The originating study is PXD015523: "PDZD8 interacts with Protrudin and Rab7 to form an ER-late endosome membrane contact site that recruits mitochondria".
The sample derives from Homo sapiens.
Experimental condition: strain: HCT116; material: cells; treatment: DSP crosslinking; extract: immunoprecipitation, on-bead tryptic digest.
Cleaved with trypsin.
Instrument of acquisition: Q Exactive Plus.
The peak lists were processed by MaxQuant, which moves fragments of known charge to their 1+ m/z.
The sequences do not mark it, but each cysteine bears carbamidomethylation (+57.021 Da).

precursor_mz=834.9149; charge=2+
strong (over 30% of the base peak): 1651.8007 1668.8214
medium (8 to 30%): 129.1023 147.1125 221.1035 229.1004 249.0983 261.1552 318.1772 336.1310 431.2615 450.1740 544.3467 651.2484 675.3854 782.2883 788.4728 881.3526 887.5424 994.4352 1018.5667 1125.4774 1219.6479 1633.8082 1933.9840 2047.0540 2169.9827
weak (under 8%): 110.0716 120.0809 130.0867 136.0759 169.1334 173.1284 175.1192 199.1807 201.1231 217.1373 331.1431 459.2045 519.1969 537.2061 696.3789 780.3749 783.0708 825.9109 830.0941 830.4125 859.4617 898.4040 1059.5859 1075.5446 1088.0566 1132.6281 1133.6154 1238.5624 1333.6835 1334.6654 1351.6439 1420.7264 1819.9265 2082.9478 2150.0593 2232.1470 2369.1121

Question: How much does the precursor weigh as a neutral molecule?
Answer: The neutral mass is 1667.815 Da, from (m/z − 1.00728) × 2.

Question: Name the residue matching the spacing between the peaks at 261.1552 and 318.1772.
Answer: Measured gap 57.0220 versus residue mass 57.0215: a match to glycine (G).

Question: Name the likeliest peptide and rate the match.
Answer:
  (-17.03)-QHSNSNMVIMLIGNK, probability 0.99

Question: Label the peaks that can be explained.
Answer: 110.0716 Imm-H, 129.1023 y1-H2O, 130.0867 y1-NH3, 147.1125 y1, 221.1035 a2, 249.0983 b2, 261.1552 y2, 318.1772 y3, 336.1310 b3, 431.2615 y4, 450.1740 b4, 519.1969 b5-H2O, 537.2061 b5, 544.3467 y5, 651.2484 b6, 675.3854 y6, 782.2883 b7, 788.4728 y7, 825.9109 precursor-H2O 2+, 881.3526 b8, 887.5424 y8, 994.4352 b9, 1018.5667 y9, 1125.4774 b10, 1132.6281 y10, 1219.6479 y11, 1238.5624 b11, 1333.6835 y12, 1351.6439 b12, 1420.7264 y13, 1668.8214 precursor

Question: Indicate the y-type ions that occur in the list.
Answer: y1, y2, y3, y4, y5, y6, y7, y8, y9, y10, y11, y12 and y13.